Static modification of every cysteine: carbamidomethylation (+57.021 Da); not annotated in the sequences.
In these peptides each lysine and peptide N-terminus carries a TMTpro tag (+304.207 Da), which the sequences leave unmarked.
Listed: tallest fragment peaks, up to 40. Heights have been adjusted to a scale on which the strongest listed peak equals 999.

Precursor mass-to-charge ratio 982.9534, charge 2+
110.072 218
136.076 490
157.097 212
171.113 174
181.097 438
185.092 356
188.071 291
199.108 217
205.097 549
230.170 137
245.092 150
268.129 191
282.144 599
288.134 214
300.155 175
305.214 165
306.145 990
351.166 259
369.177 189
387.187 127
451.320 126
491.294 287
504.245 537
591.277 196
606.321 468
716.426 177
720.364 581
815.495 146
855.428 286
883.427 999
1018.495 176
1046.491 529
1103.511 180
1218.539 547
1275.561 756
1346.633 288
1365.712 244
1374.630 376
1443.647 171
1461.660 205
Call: WDNYYGDGVSPTTW (0.99)
Calculated monoisotopic mass: 1963.8913 Da
Precursor mass error: +0.5 ppm
Cleavages seen: 12 of 13
Organism: Python bivittatus
Cleavage: one end was not made by the enzyme
Stretches of unproven order: P11-T12
Interpreted peaks:
- 205.097: y1
- 306.145: y2
- 504.245: y4
- 591.277: y5
- 491.294: b1
- 606.321: b2
- 720.364: b3
- 883.427: b4
- 1046.491: b5
- 1103.511: b6
- 1218.539: b7
- 1275.561: b8
- 1374.630: b9
- 1461.660: b10
- 288.134: y2-H2O
- 1443.647: b10-H2O
- 855.428: a4
- 1018.495: a5
- 1346.633: a9
- 157.097: int GV
- 171.113: int PT-CO
- 181.097: int PT-H2O
- 185.092: int SP
- 199.108: int PT
- 282.144: int PTT-H2O
- 300.155: int PTT
- 387.187: int SPTT
- 136.076: Imm-Y
- 305.214: cleaved tag

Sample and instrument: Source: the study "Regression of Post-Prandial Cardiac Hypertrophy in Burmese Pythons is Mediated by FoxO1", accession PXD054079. Source species: Python bivittatus. The sample: material: heart ventricle tissue; mixed: pooled feeding timepoints (TMT multiplex). Protein cleavage by trypsin. Measurements were performed with Q Exactive HF-X as the instrument. Charge deconvolution was applied to those fragments whose charge was readable.